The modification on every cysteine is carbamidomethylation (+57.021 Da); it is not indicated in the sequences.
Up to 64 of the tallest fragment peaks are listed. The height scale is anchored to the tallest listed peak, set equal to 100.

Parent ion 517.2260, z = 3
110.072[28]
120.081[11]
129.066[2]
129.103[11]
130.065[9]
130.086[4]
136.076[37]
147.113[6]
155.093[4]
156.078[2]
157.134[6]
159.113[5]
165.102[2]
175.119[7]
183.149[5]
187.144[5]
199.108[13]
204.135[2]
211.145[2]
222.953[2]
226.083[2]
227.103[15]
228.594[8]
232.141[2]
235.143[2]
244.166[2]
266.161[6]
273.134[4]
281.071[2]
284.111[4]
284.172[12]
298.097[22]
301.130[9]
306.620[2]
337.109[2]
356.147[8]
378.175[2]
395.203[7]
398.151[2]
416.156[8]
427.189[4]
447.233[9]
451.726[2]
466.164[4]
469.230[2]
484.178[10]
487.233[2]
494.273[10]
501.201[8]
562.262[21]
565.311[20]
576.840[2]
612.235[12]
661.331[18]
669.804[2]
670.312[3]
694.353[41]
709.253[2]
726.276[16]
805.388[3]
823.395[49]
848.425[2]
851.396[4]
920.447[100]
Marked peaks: 147.113 -> y1 +K, 284.172 -> y2 +H, 447.233 -> y3 +Y, 562.262 -> y4 +D, 661.331 -> y5 +V, 298.097 -> b2 +HC, 484.178 -> b3 +W, 612.235 -> b4 +Q, 306.620 -> b4++, 726.276 -> b5 +N, 129.103 -> y1-H2O, 130.086 -> y1-NH3, 266.161 -> y2-H2O, 466.164 -> b3-H2O, 709.253 -> b5-NH3, 416.156 -> int DYH, 110.072 -> imm H, 136.076 -> imm Y
Likeliest peptide: HCWQNYVDYHK (0.99)
Chemical formula: C70H92N20O19S
Calculated monoisotopic mass: 1548.6568 Da
Precursor error: -0.4 ppm
Intensity explained: 36%
Bonds covered: 9 of 10

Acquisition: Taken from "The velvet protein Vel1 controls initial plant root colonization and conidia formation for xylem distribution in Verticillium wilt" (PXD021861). Source organism: Verticillium dahliae JR2. The study characterises the four velvet proteins of the plant-pathogenic fungus Verticillium dahliae (Vel1, Vel2, Vel3, Vos1) in development, secondary metabolism and tomato infection. For the proteomics part, GFP-tagged velvet proteins were affinity-purified from vegetative mycelium with GFP-Trap beads and compared with free GFP and wild-type controls to find interaction partners. Recorded for this sample: strain: JR2; material: mycelium; medium: potato dextrose medium; time: 72 h growth; extract: GFP-Trap affinity pull-down. The peptides come from proteins digested with trypsin. Mass spectrometer: Q Exactive HF. Peaks come from MaxQuant's processed lists, in which most multiply charged fragments are given as 1+.